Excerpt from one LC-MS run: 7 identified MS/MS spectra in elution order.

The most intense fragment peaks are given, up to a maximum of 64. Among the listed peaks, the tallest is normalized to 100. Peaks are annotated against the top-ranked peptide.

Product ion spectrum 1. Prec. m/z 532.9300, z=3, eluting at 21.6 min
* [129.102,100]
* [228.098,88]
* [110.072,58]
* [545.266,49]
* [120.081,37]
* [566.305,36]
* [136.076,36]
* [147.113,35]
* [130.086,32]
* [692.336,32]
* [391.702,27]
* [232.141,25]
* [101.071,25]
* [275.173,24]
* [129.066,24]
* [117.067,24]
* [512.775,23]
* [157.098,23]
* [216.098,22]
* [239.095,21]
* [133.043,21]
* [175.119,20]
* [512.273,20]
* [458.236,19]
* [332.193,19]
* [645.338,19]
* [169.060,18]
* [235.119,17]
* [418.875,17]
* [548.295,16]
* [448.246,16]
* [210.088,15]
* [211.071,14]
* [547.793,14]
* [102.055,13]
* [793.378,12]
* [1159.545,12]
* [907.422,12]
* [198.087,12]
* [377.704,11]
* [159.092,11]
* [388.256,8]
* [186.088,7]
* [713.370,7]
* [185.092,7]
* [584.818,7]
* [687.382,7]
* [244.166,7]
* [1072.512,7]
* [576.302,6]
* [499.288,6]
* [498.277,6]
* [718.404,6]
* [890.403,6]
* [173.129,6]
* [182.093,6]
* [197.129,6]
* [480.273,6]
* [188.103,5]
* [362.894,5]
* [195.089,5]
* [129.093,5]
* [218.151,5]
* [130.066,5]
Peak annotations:
m/z 147.11: y(1)
m/z 275.17: y(2)
m/z 332.19: y(3)
m/z 566.31: y(5)
m/z 713.37: y(6)
m/z 1072.51: y(10)
m/z 1159.55: y(11)
m/z 228.10: b(2)
m/z 129.10: y(1)-H2O
m/z 130.09: y(1)-NH3
m/z 210.09: b(2)-H2O
m/z 211.07: b(2)-NH3
m/z 101.07: imm(Q)
m/z 110.07: imm(H)
m/z 120.08: imm(F)
Best candidate: (ac)-GQLPSGSSQFPHGQK
Probability correct: 0.99
Explained intensity: 42%
Stretches of unproven order: G1-Q2, L3-P4, G6-Q9, P11-H12

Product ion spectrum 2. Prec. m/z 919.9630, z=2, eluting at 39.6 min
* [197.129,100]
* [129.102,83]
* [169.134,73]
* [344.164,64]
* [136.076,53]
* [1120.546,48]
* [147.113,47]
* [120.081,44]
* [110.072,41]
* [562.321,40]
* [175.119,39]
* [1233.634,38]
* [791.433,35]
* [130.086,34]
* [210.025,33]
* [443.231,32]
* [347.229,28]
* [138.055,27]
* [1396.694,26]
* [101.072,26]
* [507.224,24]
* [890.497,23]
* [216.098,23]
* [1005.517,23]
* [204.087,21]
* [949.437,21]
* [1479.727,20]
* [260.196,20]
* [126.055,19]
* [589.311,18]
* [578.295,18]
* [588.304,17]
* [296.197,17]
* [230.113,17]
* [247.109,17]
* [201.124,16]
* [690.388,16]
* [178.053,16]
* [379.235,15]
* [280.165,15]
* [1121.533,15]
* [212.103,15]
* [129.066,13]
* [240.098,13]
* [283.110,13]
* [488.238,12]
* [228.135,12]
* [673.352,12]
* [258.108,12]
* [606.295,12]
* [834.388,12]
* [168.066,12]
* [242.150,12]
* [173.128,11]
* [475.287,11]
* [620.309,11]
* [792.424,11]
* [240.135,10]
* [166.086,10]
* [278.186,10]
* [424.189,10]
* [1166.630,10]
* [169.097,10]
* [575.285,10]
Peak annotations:
m/z 147.11: y(1)
m/z 260.20: y(2)
m/z 347.23: y(3)
m/z 475.29: y(4)
m/z 562.32: y(5)
m/z 690.39: y(6)
m/z 791.43: y(7)
m/z 890.50: y(8)
m/z 1005.52: y(9)
m/z 1120.55: y(10)
m/z 1233.63: y(11)
m/z 1396.69: y(12)
m/z 197.13: b(2)
m/z 296.20: b(3)
m/z 443.23: b(4)
m/z 606.30: b(5)
m/z 949.44: b(8)
m/z 129.10: y(1)-H2O
m/z 130.09: y(1)-NH3
m/z 673.35: y(6)-NH3
m/z 1479.73: y(13)-CH4SO
m/z 278.19: b(3)-H2O
m/z 379.24: b(4)-CH4SO
m/z 169.13: a(2)
m/z 173.13: internal VT-CO
m/z 201.12: internal VT
m/z 212.10: internal TQ-H2O
m/z 216.10: internal QS
m/z 230.11: internal TQ
m/z 247.11: internal VM(ox)
m/z 344.16: internal PVM(ox)
m/z 424.19: internal M(ox)YL
m/z 507.22: internal PVM(ox)Y
m/z 620.31: internal PVM(ox)YL
m/z 101.07: imm(Q)
m/z 136.08: imm(Y)
Best candidate: VPVM(ox)YLDDVTQSQSLK
Probability correct: 0.99
Explained intensity: 68%
Stretches of unproven order: V1-P2

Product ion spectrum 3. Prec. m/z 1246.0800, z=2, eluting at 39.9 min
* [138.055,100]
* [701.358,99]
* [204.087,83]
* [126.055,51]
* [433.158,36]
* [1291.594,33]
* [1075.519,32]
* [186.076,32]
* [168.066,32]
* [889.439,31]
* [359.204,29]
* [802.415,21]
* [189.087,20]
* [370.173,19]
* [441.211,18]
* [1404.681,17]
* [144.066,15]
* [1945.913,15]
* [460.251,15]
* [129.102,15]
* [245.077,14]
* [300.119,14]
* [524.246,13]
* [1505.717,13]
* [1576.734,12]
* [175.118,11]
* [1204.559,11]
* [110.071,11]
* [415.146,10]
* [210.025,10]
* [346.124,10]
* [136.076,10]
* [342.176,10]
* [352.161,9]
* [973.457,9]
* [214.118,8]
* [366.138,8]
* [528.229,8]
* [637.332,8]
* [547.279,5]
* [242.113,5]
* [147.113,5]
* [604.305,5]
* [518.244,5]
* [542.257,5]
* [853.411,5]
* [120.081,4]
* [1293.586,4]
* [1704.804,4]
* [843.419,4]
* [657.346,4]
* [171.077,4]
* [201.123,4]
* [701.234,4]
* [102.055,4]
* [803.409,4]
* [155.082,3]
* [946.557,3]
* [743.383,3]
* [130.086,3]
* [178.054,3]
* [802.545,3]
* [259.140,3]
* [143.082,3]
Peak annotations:
m/z 175.12: y(1)
m/z 359.20: y(3)
m/z 460.25: y(4)
m/z 547.28: y(5)
m/z 604.31: y(6)
m/z 701.36: y(7)
m/z 802.42: y(8)
m/z 889.44: y(9)
m/z 1075.52: y(10)
m/z 1204.56: y(11)
m/z 1291.59: y(12)
m/z 1404.68: y(13)
m/z 1505.72: y(14)
m/z 1576.73: y(15)
m/z 1704.80: y(16)
m/z 1945.91: y(19)
m/z 973.46: y(19)++
m/z 189.09: b(2)
m/z 433.16: b(4)
m/z 342.18: y(3)-NH3
m/z 171.08: b(2)-H2O
m/z 300.12: b(3)-H2O
m/z 415.15: b(4)-H2O
m/z 528.23: b(5)-H2O
m/z 155.08: internal PG
m/z 201.12: internal LS
m/z 242.11: internal PGS
m/z 245.08: internal ED
m/z 346.12: internal TED
m/z 370.17: internal PGSQ
m/z 441.21: internal PGSQA
m/z 542.26: internal PGSQAT
m/z 102.06: imm(E)
Best candidate: STEDLPGSQATLSQ(deam)WSTPGSTPSR
Probability correct: 0.99
Explained intensity: 54%
Stretches of unproven order: S1-T2, E3-D4, P6-S8, P22-S23

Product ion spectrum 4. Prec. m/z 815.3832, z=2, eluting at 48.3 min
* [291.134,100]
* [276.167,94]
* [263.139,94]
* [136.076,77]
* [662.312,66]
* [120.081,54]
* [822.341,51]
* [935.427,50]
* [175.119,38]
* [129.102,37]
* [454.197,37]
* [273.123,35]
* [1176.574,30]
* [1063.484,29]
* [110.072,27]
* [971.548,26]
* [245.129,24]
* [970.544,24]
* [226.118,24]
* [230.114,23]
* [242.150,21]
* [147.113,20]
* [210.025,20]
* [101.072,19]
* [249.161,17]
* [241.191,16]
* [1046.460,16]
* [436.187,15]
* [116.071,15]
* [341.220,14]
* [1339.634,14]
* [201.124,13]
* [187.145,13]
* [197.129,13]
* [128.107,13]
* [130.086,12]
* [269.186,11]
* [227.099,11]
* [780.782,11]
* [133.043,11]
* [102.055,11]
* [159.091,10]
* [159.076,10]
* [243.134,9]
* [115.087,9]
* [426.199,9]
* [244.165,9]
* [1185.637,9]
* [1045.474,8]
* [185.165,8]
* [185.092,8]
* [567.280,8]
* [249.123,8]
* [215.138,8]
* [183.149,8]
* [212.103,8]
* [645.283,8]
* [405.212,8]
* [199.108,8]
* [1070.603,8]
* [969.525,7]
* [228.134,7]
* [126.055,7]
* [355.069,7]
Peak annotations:
m/z 175.12: y(1)
m/z 276.17: y(2)
m/z 662.31: y(6)
m/z 822.34: y(7)
m/z 935.43: y(8)
m/z 1063.48: y(9)
m/z 1176.57: y(10)
m/z 1339.63: y(11)
m/z 291.13: b(2)
m/z 454.20: b(3)
m/z 567.28: b(4)
m/z 645.28: y(6)-NH3
m/z 1045.47: y(9)-H2O
m/z 1046.46: y(9)-NH3
m/z 273.12: b(2)-H2O
m/z 436.19: b(3)-H2O
m/z 116.07: a(1)
m/z 263.14: a(2)
m/z 426.20: a(3)
m/z 185.09: internal PS
m/z 242.15: internal LQ
m/z 405.21: internal YLQ
m/z 101.07: imm(Q)
m/z 120.08: imm(F)
m/z 133.04: imm(C(cam))
m/z 136.08: imm(Y)
Best candidate: (ac)-TFYLQLC(cam)PSSDTR
Probability correct: 0.99
Explained intensity: 64%
Stretches of unproven order: T1-F2, P8-D11

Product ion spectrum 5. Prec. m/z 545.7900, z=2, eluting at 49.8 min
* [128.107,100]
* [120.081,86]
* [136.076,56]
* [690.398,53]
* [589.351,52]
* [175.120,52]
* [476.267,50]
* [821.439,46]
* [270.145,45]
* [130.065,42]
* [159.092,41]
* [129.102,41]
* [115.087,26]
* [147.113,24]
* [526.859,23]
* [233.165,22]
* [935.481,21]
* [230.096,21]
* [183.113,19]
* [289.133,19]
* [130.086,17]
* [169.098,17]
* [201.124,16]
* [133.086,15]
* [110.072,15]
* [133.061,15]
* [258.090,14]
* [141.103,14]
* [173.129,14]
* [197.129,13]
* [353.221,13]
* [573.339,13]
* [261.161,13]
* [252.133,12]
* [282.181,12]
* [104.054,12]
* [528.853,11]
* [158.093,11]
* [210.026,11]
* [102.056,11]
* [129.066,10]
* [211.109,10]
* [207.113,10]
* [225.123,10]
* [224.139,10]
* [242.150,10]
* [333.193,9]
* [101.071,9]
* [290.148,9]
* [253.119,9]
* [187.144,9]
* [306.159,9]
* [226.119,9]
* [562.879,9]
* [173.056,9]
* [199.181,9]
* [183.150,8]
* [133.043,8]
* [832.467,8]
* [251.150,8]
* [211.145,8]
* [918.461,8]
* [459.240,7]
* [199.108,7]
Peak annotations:
m/z 175.12: y(1)
m/z 306.16: y(2)
m/z 476.27: y(4)
m/z 589.35: y(5)
m/z 690.40: y(6)
m/z 821.44: y(7)
m/z 935.48: y(8)
m/z 270.15: b(2)
m/z 158.09: y(1)-NH3
m/z 289.13: y(2)-NH3
m/z 459.24: y(4)-NH3
m/z 918.46: y(8)-NH3
m/z 252.13: b(2)-H2O
m/z 253.12: b(2)-NH3
m/z 128.11: a(1)
m/z 242.15: a(2)
m/z 104.05: imm(M)
Best candidate: (ac)-LNMTLGLMR
Probability correct: 0.99
Explained intensity: 39%
Stretches of unproven order: G6-L7

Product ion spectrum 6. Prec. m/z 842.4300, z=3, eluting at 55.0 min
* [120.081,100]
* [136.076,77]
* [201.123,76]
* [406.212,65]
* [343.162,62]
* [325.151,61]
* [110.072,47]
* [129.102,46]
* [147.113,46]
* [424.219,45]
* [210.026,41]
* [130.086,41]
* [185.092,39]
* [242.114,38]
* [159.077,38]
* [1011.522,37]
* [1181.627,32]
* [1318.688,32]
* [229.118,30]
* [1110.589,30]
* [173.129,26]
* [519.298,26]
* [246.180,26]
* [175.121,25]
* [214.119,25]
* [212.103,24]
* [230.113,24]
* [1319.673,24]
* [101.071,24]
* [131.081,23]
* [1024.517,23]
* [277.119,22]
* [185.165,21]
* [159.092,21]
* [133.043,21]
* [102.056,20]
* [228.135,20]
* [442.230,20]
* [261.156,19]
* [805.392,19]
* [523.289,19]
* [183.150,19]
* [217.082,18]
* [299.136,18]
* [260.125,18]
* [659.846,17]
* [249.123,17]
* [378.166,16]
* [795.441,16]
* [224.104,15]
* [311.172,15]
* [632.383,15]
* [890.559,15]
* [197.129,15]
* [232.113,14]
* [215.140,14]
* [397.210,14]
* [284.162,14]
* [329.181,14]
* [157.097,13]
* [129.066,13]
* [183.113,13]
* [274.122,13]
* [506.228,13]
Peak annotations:
m/z 147.11: y(1)
m/z 246.18: y(2)
m/z 406.21: y(3)
m/z 519.30: y(4)
m/z 632.38: y(5)
m/z 795.44: y(6)
m/z 1011.52: y(8)
m/z 1110.59: y(9)
m/z 1181.63: y(10)
m/z 1318.69: y(11)
m/z 659.85: y(11)++
m/z 159.08: b(2)
m/z 260.13: b(3)
m/z 129.10: y(1)-H2O
m/z 130.09: y(1)-NH3
m/z 1024.52: y(17)-NH3++
m/z 242.11: b(3)-H2O
m/z 343.16: b(4)-H2O
m/z 442.23: b(5)-H2O
m/z 131.08: a(2)
m/z 173.13: internal TV-CO
m/z 183.11: internal TV-H2O
m/z 201.12: internal TV
m/z 212.10: internal QT-H2O
m/z 217.08: internal SE
m/z 228.14: internal VQ
m/z 230.11: internal QT
m/z 249.12: internal TF
m/z 274.12: internal LC(cam)
m/z 277.12: internal FE
m/z 311.17: internal TVQ-H2O
m/z 329.18: internal TVQ
m/z 378.17: internal TFE
m/z 506.23: internal QTFE
m/z 101.07: imm(Q)
m/z 102.06: imm(E)
m/z 110.07: imm(H)
m/z 120.08: imm(F)
m/z 133.04: imm(C(cam))
m/z 136.08: imm(Y)
Best candidate: TGTTVQTFELQHAVSEYLLC(cam)VK with an M+1 precursor
Probability correct: 0.90
Explained intensity: 69%
Stretches of unproven order: T1-G2, T4-Q11, S15-E16

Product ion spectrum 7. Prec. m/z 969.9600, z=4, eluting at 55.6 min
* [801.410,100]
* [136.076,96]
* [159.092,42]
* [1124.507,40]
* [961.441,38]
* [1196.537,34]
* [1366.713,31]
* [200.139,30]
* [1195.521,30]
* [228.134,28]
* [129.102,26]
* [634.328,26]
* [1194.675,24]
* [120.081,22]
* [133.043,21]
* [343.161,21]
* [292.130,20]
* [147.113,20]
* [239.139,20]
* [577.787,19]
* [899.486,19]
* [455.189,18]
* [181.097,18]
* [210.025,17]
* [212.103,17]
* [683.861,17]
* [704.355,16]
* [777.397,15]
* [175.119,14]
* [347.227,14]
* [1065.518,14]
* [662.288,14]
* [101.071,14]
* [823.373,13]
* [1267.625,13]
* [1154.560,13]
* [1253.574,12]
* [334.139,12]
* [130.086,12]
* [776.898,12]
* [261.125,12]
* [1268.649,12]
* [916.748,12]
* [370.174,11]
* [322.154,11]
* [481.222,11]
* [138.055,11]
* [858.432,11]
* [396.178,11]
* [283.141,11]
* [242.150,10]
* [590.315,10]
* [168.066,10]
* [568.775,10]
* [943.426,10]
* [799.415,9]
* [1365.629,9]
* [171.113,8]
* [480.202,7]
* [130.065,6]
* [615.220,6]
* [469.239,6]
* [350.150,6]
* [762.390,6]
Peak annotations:
m/z 147.11: y(1)
m/z 347.23: y(3)
m/z 590.32: y(5)
m/z 704.36: y(6)
m/z 801.41: y(7)
m/z 961.44: y(8)
m/z 481.22: y(8)++
m/z 1124.51: y(9)
m/z 1195.52: y(10)
m/z 1365.63: y(12)
m/z 370.17: b(4)
m/z 469.24: b(5)
m/z 762.39: b(8)
m/z 1154.56: b(11)
m/z 577.79: b(11)++
m/z 1267.63: b(12)
m/z 634.33: b(12)++
m/z 1366.71: b(13)
m/z 683.86: b(13)++
m/z 776.90: b(14)++
m/z 858.43: b(15)++
m/z 129.10: y(1)-H2O
m/z 130.09: y(1)-NH3
m/z 943.43: y(8)-H2O
m/z 568.78: b(11)-H2O++
m/z 171.11: internal AV
m/z 200.14: internal QV-CO
m/z 212.10: internal PN
m/z 228.13: internal QV
m/z 242.15: internal QL
m/z 283.14: internal PNA
m/z 292.13: internal YQ
m/z 322.15: internal WY-CO
m/z 350.15: internal WY
m/z 455.19: internal PNQD
m/z 101.07: imm(Q)
m/z 133.04: imm(C(cam))
m/z 136.08: imm(Y)
m/z 159.09: imm(W)
m/z 777.40: b(14)++ isotope
Best candidate: SPNAVVGHYTQLVWYSTYQVGC(cam)GIAYC(cam)PNQDSLK with an M+1 precursor
Probability correct: 0.90
Explained intensity: 71%
Stretches of unproven order: S1-A4, V6-H8, Y9-Q11, S16-C22, G23-I24, Q30-D31, S32-L33

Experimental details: The material is from Homo sapiens. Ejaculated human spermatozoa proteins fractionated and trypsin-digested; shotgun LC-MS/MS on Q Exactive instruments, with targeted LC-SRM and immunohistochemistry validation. Sample conditions: material: ejaculated spermatozoa. Proteins were subjected to digestion with trypsin. Frag. method: HCD.